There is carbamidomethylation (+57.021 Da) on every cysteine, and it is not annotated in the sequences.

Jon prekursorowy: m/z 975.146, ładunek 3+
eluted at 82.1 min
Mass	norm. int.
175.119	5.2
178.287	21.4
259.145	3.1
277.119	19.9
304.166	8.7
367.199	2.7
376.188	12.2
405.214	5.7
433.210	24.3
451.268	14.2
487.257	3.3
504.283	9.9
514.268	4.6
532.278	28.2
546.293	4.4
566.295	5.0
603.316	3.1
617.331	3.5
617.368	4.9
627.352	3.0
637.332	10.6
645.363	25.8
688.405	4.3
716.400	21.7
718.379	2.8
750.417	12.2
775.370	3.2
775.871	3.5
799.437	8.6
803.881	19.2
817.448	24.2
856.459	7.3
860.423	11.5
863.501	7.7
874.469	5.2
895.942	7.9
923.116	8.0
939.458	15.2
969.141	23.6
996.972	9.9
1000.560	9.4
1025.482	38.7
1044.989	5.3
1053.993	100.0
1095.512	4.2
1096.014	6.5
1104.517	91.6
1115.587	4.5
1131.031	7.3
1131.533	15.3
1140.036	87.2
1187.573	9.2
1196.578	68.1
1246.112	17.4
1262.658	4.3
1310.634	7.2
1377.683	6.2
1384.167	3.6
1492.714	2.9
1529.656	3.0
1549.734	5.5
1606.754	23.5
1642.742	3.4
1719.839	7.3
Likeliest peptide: GVFEVLATGGDSALGGDDFDHLLADYIR (firm, 99%)
Chemical formula: C130H195N33O44
Calculated mass: 2922.4036 Da
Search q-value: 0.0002
Species: Escherichia coli
Measured neutral mass: 2922.416 Da
Order not shown by the fragments: G1-V2, Y26-I27
Ion assignments:
mz,ion
175.119,y1+
277.119,int FE
304.166,b3+
367.199,y6-NH3++
376.188,int VFE
405.214,a4+
433.210,b4+
451.268,y3+
504.283,a5+
514.268,b5-H2O+
532.278,b5+
566.295,y4+
617.368,a6+
627.352,b6-H2O+
637.332,y5+
645.363,b6+
688.405,a7+
716.400,b7+
750.417,y6+
775.370,y13++
775.871,y13++ isotope
799.437,b8-H2O+
803.881,y14++
817.448,b8+
856.459,b9-H2O+
860.423,y15++
863.501,y7+
874.469,b9+
895.942,y16++
923.116,y26+++
939.458,y17++
969.141,prec-H2O+++
996.972,y18++
1000.560,y8+
1025.482,y19++
1044.989,y20-H2O++
1053.993,y20++
1095.512,y21-H2O++
1096.014,y21-NH3++
1104.517,y21++
1115.587,y9+
1131.031,y22-H2O++
1131.533,y22-NH3++
1140.036,y22++
1187.573,y23-H2O++
1196.578,y23++
1246.112,y24++
1262.658,y10+
1310.634,y25++
1377.683,y11+
1384.167,y26++
1492.714,y12+
1549.734,y13+
1606.754,y14+
1719.839,y15+

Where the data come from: The sample material stems from Escherichia coli. Sample conditions: fraction: peptide SEC fraction 6. The digestion used trypsin. Instrument: Orbitrap Fusion Lumos, HCD.